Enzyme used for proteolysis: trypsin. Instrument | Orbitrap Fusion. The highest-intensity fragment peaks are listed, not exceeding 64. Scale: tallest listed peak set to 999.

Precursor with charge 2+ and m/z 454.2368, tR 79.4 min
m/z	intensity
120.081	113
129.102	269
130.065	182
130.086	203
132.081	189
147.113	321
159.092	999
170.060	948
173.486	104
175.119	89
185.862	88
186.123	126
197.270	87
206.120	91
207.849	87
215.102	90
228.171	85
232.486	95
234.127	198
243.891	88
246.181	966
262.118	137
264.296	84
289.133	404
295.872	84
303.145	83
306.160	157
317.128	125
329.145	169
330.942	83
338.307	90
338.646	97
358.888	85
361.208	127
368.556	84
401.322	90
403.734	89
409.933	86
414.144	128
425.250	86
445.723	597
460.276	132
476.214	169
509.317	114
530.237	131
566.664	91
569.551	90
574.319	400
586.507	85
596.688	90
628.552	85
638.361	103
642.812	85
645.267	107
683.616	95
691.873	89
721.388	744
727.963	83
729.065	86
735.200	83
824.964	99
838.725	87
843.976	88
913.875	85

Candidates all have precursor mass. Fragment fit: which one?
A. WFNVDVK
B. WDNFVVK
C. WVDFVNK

Best fit: A
In terms of matched b and y ions, the counts are 6 for A, 3 for B and 2 for C.

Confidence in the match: 0.99
Fragment assignments:
120.08	imm(F)
129.10	y1-H2O
130.09	y1-NH3
147.11	y1
159.09	imm(W)
215.10	internal-VD
228.17	y2-H2O
246.18	y2
262.12	internal-FN
306.16	a2
329.15	internal-NVD
361.21	y3
445.72	p-NH3^2
460.28	y4
476.21	internal-FNVD
530.24	b4-NH3
574.32	y5
645.27	b5-NH3
721.39	y6